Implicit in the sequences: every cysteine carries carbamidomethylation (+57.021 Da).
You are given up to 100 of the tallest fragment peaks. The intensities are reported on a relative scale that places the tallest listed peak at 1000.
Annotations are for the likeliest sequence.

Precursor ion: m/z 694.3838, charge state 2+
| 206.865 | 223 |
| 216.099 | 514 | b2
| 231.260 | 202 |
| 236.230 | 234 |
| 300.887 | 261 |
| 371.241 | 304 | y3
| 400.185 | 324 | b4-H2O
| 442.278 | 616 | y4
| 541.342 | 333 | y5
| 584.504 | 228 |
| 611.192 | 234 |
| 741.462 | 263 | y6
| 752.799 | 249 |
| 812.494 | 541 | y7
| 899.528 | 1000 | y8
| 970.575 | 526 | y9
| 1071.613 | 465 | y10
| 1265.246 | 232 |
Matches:
1. TNTTASAK[Lactyl]VAPVR (prob. 0.90)
Molecular formula: C58H102N18O21
Explained intensity: 72%
Bonds covered: 9 of 12
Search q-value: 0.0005
From protein: Treacle protein (TCOF1, Q13428)
Location: 648-660
Protein's organism: Homo sapiens
Neutral mass: 1386.753 Da
Order not fixed by the main ion series: T1-N2, P11-R13

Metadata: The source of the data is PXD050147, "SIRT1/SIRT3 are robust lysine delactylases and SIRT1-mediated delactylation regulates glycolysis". The specimen is from Homo sapiens. Sample conditions: strain: HepG2; material: cells; health: hepatoblastoma; genotype: wild type; extract: lysine lactylation peptide enrichment (pan anti-Kla). Peptides were produced with trypsin as the protease. Run on Q Exactive HF, fragmented with HCD.